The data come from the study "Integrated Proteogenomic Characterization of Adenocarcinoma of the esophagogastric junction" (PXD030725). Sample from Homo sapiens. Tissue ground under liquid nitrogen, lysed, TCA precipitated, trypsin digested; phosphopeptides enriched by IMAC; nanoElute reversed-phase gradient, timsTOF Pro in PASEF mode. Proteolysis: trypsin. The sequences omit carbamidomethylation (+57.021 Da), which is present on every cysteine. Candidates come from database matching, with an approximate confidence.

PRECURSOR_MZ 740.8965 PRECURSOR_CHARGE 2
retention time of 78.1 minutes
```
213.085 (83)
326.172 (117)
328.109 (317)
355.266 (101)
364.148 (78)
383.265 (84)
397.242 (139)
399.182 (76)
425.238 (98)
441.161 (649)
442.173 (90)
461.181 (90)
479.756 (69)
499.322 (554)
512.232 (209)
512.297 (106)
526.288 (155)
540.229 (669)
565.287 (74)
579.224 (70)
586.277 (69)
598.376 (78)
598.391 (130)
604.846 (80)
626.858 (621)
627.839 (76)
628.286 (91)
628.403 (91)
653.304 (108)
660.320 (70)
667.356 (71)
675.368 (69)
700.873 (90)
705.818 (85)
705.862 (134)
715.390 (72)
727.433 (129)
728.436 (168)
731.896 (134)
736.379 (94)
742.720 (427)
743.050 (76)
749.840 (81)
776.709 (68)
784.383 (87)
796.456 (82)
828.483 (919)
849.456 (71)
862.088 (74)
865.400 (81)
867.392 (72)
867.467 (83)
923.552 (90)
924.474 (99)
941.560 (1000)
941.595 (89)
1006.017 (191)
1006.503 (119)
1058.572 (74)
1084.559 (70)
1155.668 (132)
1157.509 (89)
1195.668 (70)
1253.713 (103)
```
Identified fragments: int DP = 213.09 | int EVP = 326.17 | int PDVL = 425.24 | b4 = 441.16 | y5 = 499.32 | a5 = 512.23 | int PDVLT = 526.29 | b5 = 540.23 | y6 = 598.39 | y12++ = 626.86 | b6 = 653.30 | y13-H2O++ = 675.37 | y7 = 727.43 | precursor-H2O++ = 731.90 | y8 = 828.48 | b8-H2O = 865.40 | y9-H2O = 923.55 | y9 = 941.56 | y11 = 1155.67
Best match: (ac)-ADPDVLTEVPAALK, 0.99
Modifications: acetylation on the N-terminus
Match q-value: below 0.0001
Organism: Homo sapiens
Neutral mass: 1479.778 Da
Residues the ladder does not order: A1-D2, P10-K14